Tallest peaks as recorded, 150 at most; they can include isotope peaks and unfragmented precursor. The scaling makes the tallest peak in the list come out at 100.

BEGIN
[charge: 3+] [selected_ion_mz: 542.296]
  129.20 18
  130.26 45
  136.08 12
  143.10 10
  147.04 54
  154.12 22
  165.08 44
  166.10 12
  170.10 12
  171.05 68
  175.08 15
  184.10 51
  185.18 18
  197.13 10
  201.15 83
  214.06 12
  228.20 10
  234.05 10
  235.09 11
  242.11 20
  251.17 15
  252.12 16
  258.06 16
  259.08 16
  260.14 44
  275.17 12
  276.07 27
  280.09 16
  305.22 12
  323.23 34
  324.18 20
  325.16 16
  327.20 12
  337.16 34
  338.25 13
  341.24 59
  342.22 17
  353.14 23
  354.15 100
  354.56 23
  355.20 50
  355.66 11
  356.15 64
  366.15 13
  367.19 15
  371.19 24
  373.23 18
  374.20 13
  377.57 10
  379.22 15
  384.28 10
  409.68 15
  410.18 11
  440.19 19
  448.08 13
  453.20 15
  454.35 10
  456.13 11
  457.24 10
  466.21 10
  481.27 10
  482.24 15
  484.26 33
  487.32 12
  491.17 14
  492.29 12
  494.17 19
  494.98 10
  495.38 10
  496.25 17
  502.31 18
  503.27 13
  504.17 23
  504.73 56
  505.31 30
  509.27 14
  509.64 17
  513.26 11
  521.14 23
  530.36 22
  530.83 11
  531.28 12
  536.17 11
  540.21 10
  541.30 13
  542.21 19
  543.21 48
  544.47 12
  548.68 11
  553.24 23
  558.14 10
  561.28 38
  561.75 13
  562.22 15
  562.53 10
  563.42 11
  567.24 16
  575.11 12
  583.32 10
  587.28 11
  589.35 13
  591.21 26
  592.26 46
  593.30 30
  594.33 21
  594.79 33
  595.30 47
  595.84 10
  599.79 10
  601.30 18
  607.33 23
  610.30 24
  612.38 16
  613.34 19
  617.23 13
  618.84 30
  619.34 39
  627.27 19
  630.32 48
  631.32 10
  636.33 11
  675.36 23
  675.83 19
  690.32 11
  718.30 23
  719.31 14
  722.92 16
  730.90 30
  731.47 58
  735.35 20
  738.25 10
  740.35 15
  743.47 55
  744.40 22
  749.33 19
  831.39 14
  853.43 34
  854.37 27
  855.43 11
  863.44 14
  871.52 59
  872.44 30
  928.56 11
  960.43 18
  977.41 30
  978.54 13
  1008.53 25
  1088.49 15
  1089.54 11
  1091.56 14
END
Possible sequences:
- M[Oxidation]QLDLHQLQELLK	very high
PTMs: oxidation on M1; Formula: C71H121N19O22S; Calculated monoisotopic mass: 1623.8654 Da; Bonds covered: 11 of 12; Protein match: Biotin carboxyl carrier protein of acetyl-CoA carboxylase (Tery_1314, Q116D5); Position in protein: 1-13; Stretches of unproven order: M1-Q2
Fragment annotation: 147.04 is y1 | 242.11 is y2-H2O | 258.06 is b2-H2O | 260.14 is y2 | 276.07 is b2 | 337.16 is y8+++ | 373.23 is y3 | 502.31 is y4 | 504.17 is b4 | 504.73 is y8++ | 561.28 is y9++ | 613.34 is y5-NH3 | 617.23 is b5 | 619.34 is y10++ | 630.32 is y5 | 631.32 is y5 13C | 675.36 is y11++ | 743.47 is y6 | 744.40 is y6 13C | 871.52 is y7 | 872.44 is y7 13C | 1008.53 is y8

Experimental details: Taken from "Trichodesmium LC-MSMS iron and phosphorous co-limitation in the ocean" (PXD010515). Derived from Trichodesmium erythraeum IMS101. Proteins were proteolysed with trypsin. Instrument = Orbitrap Fusion. Fragments were measured at unit resolution, so match them within 0.5 m/z.